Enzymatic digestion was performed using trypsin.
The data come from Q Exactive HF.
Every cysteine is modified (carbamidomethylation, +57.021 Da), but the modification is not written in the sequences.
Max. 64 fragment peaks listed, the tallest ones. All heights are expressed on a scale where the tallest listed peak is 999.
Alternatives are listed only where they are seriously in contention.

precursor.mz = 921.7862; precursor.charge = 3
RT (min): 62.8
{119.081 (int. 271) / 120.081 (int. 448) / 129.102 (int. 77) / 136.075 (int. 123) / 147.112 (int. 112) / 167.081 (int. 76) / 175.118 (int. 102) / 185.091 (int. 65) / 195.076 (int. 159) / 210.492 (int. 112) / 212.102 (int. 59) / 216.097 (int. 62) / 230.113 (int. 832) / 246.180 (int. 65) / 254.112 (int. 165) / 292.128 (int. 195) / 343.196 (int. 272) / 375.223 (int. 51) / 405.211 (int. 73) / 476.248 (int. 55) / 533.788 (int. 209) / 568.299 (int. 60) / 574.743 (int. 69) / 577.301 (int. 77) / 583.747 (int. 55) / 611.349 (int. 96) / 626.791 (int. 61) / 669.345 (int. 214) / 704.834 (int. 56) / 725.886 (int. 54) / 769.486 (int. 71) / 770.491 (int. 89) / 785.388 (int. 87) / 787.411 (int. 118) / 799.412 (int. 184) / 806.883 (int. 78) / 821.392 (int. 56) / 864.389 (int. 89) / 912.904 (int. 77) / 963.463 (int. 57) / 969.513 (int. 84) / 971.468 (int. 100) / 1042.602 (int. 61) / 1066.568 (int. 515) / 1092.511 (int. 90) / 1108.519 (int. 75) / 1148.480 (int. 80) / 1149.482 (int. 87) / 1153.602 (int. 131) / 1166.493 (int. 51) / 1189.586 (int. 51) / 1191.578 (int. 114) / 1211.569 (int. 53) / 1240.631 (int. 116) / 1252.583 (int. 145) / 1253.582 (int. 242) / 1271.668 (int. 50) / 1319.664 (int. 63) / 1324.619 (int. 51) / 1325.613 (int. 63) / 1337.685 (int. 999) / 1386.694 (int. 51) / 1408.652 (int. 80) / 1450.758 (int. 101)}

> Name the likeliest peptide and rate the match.
1. TQLYDENTNSFLPSSPGIGMHVEVK	0.99

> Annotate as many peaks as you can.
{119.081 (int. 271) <unknown> / 120.081 (int. 448) <imm(F)> / 129.102 (int. 77) <y1-H2O> / 136.075 (int. 123) <imm(Y)> / 147.112 (int. 112) <y1> / 167.081 (int. 76) <internal PS-H2O> / 175.118 (int. 102) <unknown> / 185.091 (int. 65) <internal PS> / 195.076 (int. 159) <unknown> / 210.492 (int. 112) <unknown> / 212.102 (int. 59) <b2-H2O> / 216.097 (int. 62) <internal NT> / 230.113 (int. 832) <b2> / 246.180 (int. 65) <y2> / 254.112 (int. 165) <unknown> / 292.128 (int. 195) <unknown> / 343.196 (int. 272) <b3> / 375.223 (int. 51) <y3> / 405.211 (int. 73) <internal QLY> / 476.248 (int. 55) <unknown> / 533.788 (int. 209) <y10²⁺> / 568.299 (int. 60) <y11-H2O²⁺> / 574.743 (int. 69) <unknown> / 577.301 (int. 77) <y11²⁺> / 583.747 (int. 55) <unknown> / 611.349 (int. 96) <y5> / 626.791 (int. 61) <unknown> / 669.345 (int. 214) <y13²⁺> / 704.834 (int. 56) <unknown> / 725.886 (int. 54) <y14²⁺> / 769.486 (int. 71) <unknown> / 770.491 (int. 89) <unknown> / 785.388 (int. 87) <unknown> / 787.411 (int. 118) <unknown> / 799.412 (int. 184) <y7> / 806.883 (int. 78) <unknown> / 821.392 (int. 56) <unknown> / 864.389 (int. 89) <unknown> / 912.904 (int. 77) <unknown> / 963.463 (int. 57) <unknown> / 969.513 (int. 84) <y9> / 971.468 (int. 100) <unknown> / 1042.602 (int. 61) <unknown> / 1066.568 (int. 515) <y10> / 1092.511 (int. 90) <unknown> / 1108.519 (int. 75) <unknown> / 1148.480 (int. 80) <b10-H2O> / 1149.482 (int. 87) <b10-H2O iso1> / 1153.602 (int. 131) <y11> / 1166.493 (int. 51) <b10> / 1189.586 (int. 51) <unknown> / 1191.578 (int. 114) <unknown> / 1211.569 (int. 53) <unknown> / 1240.631 (int. 116) <y12> / 1252.583 (int. 145) <unknown> / 1253.582 (int. 242) <unknown> / 1271.668 (int. 50) <unknown> / 1319.664 (int. 63) <y13-H2O> / 1324.619 (int. 51) <unknown> / 1325.613 (int. 63) <unknown> / 1337.685 (int. 999) <y13> / 1386.694 (int. 51) <unknown> / 1408.652 (int. 80) <unknown> / 1450.758 (int. 101) <y14>}

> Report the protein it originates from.
Transmembrane emp24 domain-containing protein 4-like (LOC116287105, A0A6P8HAQ9, Actinia tenebrosa), residues 48 to 72.

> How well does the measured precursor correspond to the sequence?
m/z (calc) = 921.7813; error = +5.3 ppm.

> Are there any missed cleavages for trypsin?
No missed sites.